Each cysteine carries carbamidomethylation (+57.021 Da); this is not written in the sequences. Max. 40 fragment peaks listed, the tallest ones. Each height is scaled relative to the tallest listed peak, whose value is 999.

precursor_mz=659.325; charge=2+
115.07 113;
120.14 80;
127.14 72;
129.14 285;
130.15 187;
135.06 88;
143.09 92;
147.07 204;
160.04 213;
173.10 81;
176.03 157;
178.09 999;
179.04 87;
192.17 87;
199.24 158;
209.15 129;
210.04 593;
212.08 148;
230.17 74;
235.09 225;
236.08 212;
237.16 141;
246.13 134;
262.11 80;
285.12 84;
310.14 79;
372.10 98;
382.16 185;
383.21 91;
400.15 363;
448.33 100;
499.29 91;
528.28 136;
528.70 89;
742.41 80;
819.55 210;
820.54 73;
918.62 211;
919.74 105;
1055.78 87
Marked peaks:
y1 +K 147.07
y2 +V 246.13
y4 +TT 448.33
y7 +NEQ 819.55
y8 +V 918.62
y9 +H 1055.78
b3 +DFH 400.15
b4 +V 499.29
b6 +NE 742.41
y1-H2O 129.14
b3-H2O 382.16
a2 235.09
a3 372.10
imm F 120.14
y7 M+1 820.54
y8 M+1 919.74
Proposed sequence: DFHVNEQTTVK (prob. 99%)
Modified residues: none
Chemical formula: C57H88N16O20
Calculated mass: 1316.6361 Da
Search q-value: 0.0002
Observed mass: 1316.635 Da

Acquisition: Protease used: trypsin. The method of fragmentation was HCD. Fragment tolerance: 0.5 m/z.